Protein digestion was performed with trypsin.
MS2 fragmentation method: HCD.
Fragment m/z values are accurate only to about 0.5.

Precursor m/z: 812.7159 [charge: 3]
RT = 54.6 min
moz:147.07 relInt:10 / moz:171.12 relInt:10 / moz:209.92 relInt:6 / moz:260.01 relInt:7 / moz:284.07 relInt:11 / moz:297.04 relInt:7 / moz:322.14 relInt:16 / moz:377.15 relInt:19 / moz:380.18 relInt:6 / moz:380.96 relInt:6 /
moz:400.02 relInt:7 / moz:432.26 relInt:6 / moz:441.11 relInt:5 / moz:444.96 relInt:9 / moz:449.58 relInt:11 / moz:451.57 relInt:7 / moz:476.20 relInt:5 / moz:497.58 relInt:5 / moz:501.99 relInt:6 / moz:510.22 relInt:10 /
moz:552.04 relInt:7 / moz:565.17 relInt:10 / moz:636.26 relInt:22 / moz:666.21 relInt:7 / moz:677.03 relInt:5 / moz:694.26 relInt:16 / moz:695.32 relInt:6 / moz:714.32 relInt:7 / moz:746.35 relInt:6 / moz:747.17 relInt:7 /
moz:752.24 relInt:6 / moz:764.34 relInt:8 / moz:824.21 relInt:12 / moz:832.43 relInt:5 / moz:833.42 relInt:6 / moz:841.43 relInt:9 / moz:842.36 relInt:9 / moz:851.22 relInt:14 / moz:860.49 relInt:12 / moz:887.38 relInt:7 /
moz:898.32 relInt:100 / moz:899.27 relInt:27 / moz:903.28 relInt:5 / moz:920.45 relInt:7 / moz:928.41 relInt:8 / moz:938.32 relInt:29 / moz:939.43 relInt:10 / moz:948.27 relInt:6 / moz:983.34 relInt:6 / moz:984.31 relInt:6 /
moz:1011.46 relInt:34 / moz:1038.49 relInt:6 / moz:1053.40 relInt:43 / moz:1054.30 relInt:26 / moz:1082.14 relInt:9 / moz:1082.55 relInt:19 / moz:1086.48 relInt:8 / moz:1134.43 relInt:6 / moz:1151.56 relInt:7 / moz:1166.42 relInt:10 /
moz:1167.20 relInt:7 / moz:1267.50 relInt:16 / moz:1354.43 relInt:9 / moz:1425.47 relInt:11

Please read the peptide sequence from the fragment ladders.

Precursor (3+) at m/z 812.7159: neutral mass 2435.126 Da.

y ions, from the C-terminus, starting at water plus a proton (19.018):
y1 147.07: +128.05 = K/Q
y3 377.15: +230.08 = a gap, perhaps D + D, or E + T, or M + V
y4 476.20: +99.05 = V
y5 636.26: +160.06 = C(+57.02)
y6 764.34: +128.08 = K/Q
y7 851.22: +86.88 = S
y8 938.32: +87.10 = S
y9 1053.40: +115.08 = D
y10 1166.42: +113.02 = L/I
y11 1267.50: +101.08 = T
y12 1354.43: +86.93 = S
y13 1425.47: +71.04 = A
Between the last y ion and the whole peptide (MH+): 1010.66 = a gap that this step does not resolve

b ions, from the N-terminus, starting at a proton (1.007):
b 322.14: +321.13 = a gap that this step does not resolve
b 565.17: +243.03 = a gap, perhaps D + K/Q, or E + N, or G + W, or R + S
b 694.26: +129.09 = E
b 841.43: +147.17 = F
b 898.32: +56.89 = G
b 1011.46: +113.14 = L/I
b 1082.55: +71.09 = A

That gives (321.13 Da)(243.03 Da)EFGLASTLDSS(K/Q)C[Carbamidomethyl]V(230.08 Da)(K/Q); these steps do not settle the rest. I and L are not distinguished.

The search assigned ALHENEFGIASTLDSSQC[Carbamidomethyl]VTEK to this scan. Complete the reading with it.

Gap 321.13 -> ALH (321.180)
Gap 243.03 -> EN (243.086)
Gap 230.08 -> TE (230.090)
Peptide mass: 2435.127 Da (calculated).

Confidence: 99%
Fragment ions:
m/z 898.32: b8
m/z 1053.40: y9
m/z 1011.46: b9
m/z 938.32: y8
m/z 899.27: b8 isotope
m/z 1054.30: y9 isotope
m/z 636.26: y5
m/z 377.15: y3
m/z 1082.55: b10
m/z 694.26: b6
m/z 1267.50: y11
m/z 322.14: b3
m/z 851.22: y7
m/z 824.21: b7-NH3
m/z 449.58: b8 2+
m/z 1425.47: y13
m/z 939.43: y8 isotope
m/z 147.07: y1
m/z 565.17: b5
m/z 1166.42: y10
m/z 841.43: b7
m/z 1354.43: y12
m/z 764.34: y6
m/z 1151.56: b11-H2O
m/z 920.45: y8-H2O
m/z 833.42: y7-H2O
m/z 695.32: b6 isotope
m/z 746.35: y6-H2O
m/z 476.20: y4